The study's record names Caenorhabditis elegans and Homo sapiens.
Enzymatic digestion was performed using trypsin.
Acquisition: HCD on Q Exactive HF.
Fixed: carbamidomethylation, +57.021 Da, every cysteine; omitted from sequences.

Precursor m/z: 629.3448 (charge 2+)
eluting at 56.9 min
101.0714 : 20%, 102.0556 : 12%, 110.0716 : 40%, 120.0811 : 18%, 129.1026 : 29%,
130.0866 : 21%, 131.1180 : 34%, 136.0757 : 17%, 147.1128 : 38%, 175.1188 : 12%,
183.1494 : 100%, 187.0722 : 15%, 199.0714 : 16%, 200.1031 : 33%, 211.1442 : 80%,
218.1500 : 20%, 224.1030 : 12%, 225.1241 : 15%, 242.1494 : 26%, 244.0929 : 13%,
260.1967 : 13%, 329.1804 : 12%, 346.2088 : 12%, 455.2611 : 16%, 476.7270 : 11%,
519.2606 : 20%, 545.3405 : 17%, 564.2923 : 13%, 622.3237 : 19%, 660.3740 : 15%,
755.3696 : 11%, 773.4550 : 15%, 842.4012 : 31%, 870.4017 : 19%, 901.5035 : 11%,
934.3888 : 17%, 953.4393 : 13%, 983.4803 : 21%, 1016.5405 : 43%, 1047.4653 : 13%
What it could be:
1. LQDQLDELRK, 99%
Theoretical neutral mass: 1256.6725 Da
Intensity explained: 35%
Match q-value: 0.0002
Protein match: Intermediate filament protein ifa-2 (mua-6, O02365)
Position in protein: 149-158
Protein's organism: Caenorhabditis elegans
Neutral mass: 1256.675 Da
Marked peaks:
1016.5405: y8
147.1128: y1
842.4012: b7
129.1026: y1-H2O
242.1494: b2
130.0866: y1-NH3
101.0714: imm(Q)
545.3405: y4
660.3740: y5
773.4550: y6
225.1241: b2-NH3
564.2923: y9-NH3++
329.1804: a3
102.0556: imm(E)
901.5035: y7